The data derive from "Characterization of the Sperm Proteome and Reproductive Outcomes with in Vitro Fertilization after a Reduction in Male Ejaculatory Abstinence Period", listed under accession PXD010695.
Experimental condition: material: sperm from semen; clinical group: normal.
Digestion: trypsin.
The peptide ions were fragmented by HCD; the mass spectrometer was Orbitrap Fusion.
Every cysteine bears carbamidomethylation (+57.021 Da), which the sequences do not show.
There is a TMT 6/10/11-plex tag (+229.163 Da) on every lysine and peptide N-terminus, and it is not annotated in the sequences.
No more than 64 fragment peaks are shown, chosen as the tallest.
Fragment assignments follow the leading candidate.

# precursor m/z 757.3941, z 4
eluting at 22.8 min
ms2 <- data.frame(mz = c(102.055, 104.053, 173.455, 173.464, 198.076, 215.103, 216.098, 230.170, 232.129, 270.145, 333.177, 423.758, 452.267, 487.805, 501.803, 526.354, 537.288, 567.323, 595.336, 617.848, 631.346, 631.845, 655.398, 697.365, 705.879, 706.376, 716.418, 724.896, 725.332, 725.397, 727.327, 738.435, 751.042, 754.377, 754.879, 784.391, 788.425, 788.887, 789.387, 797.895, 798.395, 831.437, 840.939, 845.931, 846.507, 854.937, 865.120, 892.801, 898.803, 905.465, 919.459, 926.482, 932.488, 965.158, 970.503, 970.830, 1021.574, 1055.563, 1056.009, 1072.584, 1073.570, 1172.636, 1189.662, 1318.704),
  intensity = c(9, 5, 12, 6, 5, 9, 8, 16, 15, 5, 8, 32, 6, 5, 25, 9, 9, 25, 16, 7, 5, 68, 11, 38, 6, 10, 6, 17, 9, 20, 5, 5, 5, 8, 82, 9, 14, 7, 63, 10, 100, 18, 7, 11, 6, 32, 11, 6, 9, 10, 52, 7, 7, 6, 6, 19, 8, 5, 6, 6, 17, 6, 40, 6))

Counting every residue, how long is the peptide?
It has 22 residues.

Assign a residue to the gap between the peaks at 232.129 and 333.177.
Spacing 101.048 -> threonine (T), residue mass 101.048.

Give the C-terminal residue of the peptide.
V (valine).

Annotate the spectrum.
232.129 -> y2 +NV; 333.177 -> y3 +T; 1021.574 -> y7; 1189.662 -> y9 +PA; 595.336 -> y9^2; 1318.704 -> y10 +E; 846.507 -> b4; 423.758 -> b4^2; 452.267 -> b5^2 +G; 501.803 -> b6^2 +V; 567.323 -> b7^2 +M; 631.845 -> b8^2 +E; 697.365 -> b9^2 +M; 754.879 -> b10^2 +N[Deamidated]; 798.395 -> b11^2 +S; 854.937 -> b12^2 +I; 919.459 -> b13^2 +E; 788.425 -> b16^3 +PAK; 831.437 -> b17^3 +E; 865.120 -> b18^3 +T; 898.803 -> b19^3 +T; 932.488 -> b20^3 +T; 970.503 -> b21^3 +N; 215.103 -> y2-NH3; 1172.636 -> y9-NH3; 789.387 -> b11-H2O^2; 845.931 -> b12-H2O^2; 216.098 -> int TN; 526.354 -> int PAK; 655.398 -> int EPAK; 102.055 -> Imm-E; 104.053 -> Imm-M; 230.170 -> cleaved tag; 970.830 -> b21^3 isotope

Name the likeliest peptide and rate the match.
SGKDGVMEMN[Deamidated]SIEPAKETTTNV
P(correct): 98%

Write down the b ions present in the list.
b4, b5, b6, b7, b8, b9, b10, b11, b12, b13, b16, b17, b18, b19, b20 and b21.